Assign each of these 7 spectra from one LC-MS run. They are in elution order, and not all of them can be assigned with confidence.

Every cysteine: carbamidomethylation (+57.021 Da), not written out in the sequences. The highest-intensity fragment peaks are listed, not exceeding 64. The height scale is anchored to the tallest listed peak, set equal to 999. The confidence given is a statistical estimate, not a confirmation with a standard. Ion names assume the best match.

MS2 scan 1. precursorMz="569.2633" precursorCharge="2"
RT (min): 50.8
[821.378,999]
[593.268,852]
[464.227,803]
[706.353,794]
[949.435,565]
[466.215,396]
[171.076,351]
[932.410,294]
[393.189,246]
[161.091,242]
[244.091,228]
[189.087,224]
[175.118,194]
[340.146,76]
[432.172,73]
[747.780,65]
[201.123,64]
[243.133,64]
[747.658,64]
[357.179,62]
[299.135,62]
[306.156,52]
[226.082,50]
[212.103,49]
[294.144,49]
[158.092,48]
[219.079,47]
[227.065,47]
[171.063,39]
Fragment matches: y1 at 175.12, y2 at 306.16, y3 at 393.19, y4 at 464.23, y5 at 593.27, y6 at 706.35, y7 at 821.38, y8 at 949.44, b2 at 189.09, b4 at 432.17, y1-17 at 158.09, y8-17 at 932.41, y8-18^2 at 466.22, b2-18 at 171.08, b3-18 at 299.14, a2 at 161.09, internal SM at 219.08, internal LE at 243.13, internal QD at 244.09
Hits:
1. STQDLEASMR, probability 0.99
Modified residues: none | Calculated monoisotopic mass: 1136.5132 Da | Bond coverage: 8 of 9 | Observed mass: 1136.512 Da

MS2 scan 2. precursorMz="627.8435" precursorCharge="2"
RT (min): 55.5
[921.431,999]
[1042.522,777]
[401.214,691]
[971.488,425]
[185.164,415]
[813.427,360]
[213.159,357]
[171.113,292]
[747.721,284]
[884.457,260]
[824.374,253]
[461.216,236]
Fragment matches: y3 at 401.21, y7 at 813.43, y8 at 884.46, y9 at 971.49, y10 at 1042.52, b2 at 213.16, a2 at 185.16
Hits:
1. VLASAGNLQPER, probability 0.90
Modified residues: none | Calculated monoisotopic mass: 1253.6728 Da | Bond coverage: 5 of 11 | Observed mass: 1253.672 Da

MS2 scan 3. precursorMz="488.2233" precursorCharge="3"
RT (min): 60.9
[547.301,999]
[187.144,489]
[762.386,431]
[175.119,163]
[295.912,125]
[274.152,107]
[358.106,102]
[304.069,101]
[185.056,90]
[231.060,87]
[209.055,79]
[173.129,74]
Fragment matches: y1 at 175.12, y4 at 547.30, y4^2 at 274.15, y6 at 762.39, b2 at 231.06
Hits:
1. DDENINSQPFQR, probability 0.90
Modified residues: none | Calculated monoisotopic mass: 1461.6484 Da | Bond coverage: 4 of 11 | Observed mass: 1461.648 Da

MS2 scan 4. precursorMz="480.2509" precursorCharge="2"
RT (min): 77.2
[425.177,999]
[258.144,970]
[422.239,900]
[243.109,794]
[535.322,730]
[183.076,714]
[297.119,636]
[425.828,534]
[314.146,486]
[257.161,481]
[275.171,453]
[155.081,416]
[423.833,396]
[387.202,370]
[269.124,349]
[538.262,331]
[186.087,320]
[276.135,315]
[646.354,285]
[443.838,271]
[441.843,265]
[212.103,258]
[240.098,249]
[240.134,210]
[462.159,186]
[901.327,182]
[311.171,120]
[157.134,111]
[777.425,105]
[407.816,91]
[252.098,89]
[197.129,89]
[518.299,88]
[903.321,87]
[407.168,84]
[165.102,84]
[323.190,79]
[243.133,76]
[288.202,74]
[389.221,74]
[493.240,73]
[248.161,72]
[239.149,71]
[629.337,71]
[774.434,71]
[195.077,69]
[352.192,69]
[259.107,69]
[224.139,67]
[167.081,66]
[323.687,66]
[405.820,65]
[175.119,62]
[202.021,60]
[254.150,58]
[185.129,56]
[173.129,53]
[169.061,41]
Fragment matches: y2 at 275.17, y3 at 422.24, y4 at 535.32, y7 at 777.43, b2 at 183.08, b3 at 240.10, b4 at 297.12, b5 at 425.18, b6 at 538.26, y2-18 at 257.16, y2-17 at 258.14, y4-17 at 518.30, y5-17 at 646.35, y6-17^2 at 352.19, b5-18 at 407.17, a2 at 155.08, a3 at 212.10, a4 at 269.12, internal GQ at 186.09, internal GGQ at 243.11, internal FQ at 276.14, internal AGGQ at 314.15, internal QLF at 389.22
Hits:
1. [Gln->pyro-Glu]-QAGGQLFQK, probability 0.99
Modified residues: cyclisation to pyroglutamate on the N-terminus | Calculated monoisotopic mass: 958.4872 Da | Bond coverage: 6 of 8 | Observed mass: 958.487 Da

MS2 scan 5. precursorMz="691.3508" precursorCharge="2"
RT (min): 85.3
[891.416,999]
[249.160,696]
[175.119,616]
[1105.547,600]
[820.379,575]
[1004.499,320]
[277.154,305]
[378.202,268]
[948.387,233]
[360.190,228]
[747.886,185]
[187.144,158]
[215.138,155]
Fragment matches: y1 at 175.12, y7 at 820.38, y8 at 891.42, y9 at 1004.50, y10 at 1105.55, b2 at 277.15, b3 at 378.20, b3-18 at 360.19, a2 at 249.16, internal TL-28 at 187.14, internal TL at 215.14
Hits:
1. LYTLATSVNEDR, probability 0.90
Modified residues: none | Calculated monoisotopic mass: 1380.6885 Da | Bond coverage: 5 of 11 | Observed mass: 1380.687 Da

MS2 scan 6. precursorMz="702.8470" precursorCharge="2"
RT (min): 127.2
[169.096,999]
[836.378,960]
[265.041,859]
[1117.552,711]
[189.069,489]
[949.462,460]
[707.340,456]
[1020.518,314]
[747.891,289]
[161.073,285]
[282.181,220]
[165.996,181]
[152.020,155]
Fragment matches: y7 at 707.34, y8 at 836.38, y9 at 949.46, y11 at 1117.55, b2 at 189.07, a2 at 161.07, internal PA at 169.10, internal PAI at 282.18
Hits:
1. GMVPAIEAADAMTK, probability 0.90
Modified residues: none | Calculated monoisotopic mass: 1403.6789 Da | Bond coverage: 5 of 13 | Observed mass: 1403.679 Da

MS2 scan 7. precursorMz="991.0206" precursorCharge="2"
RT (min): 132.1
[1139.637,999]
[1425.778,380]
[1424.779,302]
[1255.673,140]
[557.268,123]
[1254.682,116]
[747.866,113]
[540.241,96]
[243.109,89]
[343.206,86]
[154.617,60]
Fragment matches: y3 at 343.21, y11 at 1139.64, y12 at 1254.68, y14 at 1424.78, b5 at 557.27, b5-17 at 540.24, internal NQ at 243.11, y14 isotope at 1425.78
Hits:
1. TNQNVGLDPETLALATPAR, probability 0.60
2. none of these, probability 0.40
Observed mass: 1980.027 Da

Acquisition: Recorded for this sample: organism: Synechococcus sp; material: cells; medium: Aquil synthetic seawater. The proteins had been digested by trypsin. The instrument was Q Exactive.